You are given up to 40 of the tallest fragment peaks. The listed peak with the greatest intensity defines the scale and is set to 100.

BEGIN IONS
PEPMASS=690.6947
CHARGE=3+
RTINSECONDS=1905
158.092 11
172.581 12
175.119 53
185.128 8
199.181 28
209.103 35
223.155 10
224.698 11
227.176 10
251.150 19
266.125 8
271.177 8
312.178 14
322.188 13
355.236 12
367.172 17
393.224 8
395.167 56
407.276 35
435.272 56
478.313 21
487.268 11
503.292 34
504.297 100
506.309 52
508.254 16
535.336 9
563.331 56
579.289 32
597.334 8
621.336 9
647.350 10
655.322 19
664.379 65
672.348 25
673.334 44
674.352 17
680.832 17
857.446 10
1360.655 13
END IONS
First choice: LIQVAANPDYQGPNKAQN[+0.9840]K [less likely]; else LIQVAANPDYQGPN[+0.9840]KAQNK [less likely]
The doubt is over which residue is modified.
Neutral mass: 2069.062 Da
Ions assigned (first sequence):
| m/z | ion |
|---|---|
| 199.181 | a2 |
| 227.176 | b2 |
| 355.236 | b3 |
| 680.832 | y12++ |
| 857.446 | y8 |
| 1360.655 | y12 |

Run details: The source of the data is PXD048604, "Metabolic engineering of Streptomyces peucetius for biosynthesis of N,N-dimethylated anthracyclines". The sample was taken from Streptomyces peucetius subsp. caesius. Protease used: trypsin. The instrument in this experiment was Q Exactive HF; ions were fragmented by HCD.